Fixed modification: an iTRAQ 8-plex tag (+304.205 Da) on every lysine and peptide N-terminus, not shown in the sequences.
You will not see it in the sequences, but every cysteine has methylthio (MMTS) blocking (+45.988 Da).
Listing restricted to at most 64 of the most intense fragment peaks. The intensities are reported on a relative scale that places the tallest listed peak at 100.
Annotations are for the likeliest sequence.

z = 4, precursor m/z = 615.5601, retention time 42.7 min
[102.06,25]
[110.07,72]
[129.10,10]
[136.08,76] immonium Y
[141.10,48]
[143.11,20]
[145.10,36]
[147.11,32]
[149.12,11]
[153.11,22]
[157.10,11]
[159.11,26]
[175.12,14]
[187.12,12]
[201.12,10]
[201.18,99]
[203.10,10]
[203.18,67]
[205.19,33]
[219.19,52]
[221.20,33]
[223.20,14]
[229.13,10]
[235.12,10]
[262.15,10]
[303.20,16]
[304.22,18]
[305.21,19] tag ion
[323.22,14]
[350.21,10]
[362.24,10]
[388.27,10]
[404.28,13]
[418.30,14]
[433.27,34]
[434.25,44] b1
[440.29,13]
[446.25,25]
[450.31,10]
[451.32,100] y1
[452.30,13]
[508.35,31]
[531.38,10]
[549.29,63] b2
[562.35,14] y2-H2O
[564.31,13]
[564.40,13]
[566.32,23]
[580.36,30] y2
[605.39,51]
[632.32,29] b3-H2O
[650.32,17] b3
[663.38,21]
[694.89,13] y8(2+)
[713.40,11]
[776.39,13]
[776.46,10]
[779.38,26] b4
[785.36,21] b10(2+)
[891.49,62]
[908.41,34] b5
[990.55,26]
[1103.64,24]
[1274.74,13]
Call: EDTEEYNLRDYFEK, 0.99
Elemental formula: C95[13C]14H163N25[15N]2O37
Monoisotopic mass: 2458.2114 Da
Precursor mass error: -0.0 ppm
Share of listed intensity explained: 29%
Bond coverage: 9 of 13
Source protein: Heterogeneous nuclear ribonucleoprotein A3 (HNRNPA3, P51991)
Position in protein: 135-148
Observed mass: 2458.211 Da

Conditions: The biological source of the sample is Homo sapiens. Protease used: trypsin. For these measurements the instrument was TripleTOF 5600.